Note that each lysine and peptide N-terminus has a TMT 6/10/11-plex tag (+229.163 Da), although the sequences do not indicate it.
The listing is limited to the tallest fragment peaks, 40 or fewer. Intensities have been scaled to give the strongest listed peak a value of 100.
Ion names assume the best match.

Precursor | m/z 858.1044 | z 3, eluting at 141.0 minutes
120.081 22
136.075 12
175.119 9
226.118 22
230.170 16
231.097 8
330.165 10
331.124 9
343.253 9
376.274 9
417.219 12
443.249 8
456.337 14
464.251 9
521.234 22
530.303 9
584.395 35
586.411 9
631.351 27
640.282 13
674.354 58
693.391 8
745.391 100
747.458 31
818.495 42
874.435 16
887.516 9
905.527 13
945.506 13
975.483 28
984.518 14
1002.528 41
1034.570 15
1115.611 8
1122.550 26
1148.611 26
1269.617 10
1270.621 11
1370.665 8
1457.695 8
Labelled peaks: 175.119 [y1] | 417.219 [y3] | 530.303 [y4] | 631.351 [y5] | 874.435 [y7] | 975.483 [y8] | 1122.550 [y9] | 1269.617 [y10] | 1370.665 [y11] | 1457.695 [y12] | 674.354 [b4] | 745.391 [b5] | 945.506 [b7] | 1002.528 [b8] | 1115.611 [b9] | 984.518 [b8-H2O] | 231.097 [TE internal] | 330.165 [TLD internal] | 120.081 [imm(F)] | 230.170 [tag ion] | 1270.621 [y10 M+1]
Possible sequences:
1. DTLDALSGLSTFFTENTLQNR 99%
Mass error: -4.1 ppm
Explained intensity: 59%
Backbone bonds with an ion: 14 of 20
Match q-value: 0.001
Protein's organism: Drosophila melanogaster

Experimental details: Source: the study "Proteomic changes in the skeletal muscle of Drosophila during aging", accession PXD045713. Source organism: Drosophila melanogaster. The sample: run type: fraction series; strain: w1118; material: thorax (skeletal muscle), male; mixed conditions: age 1 week and 8 weeks; fraction: 3. The proteins were cleaved with trypsin. Run on Orbitrap Fusion, fragmented with HCD.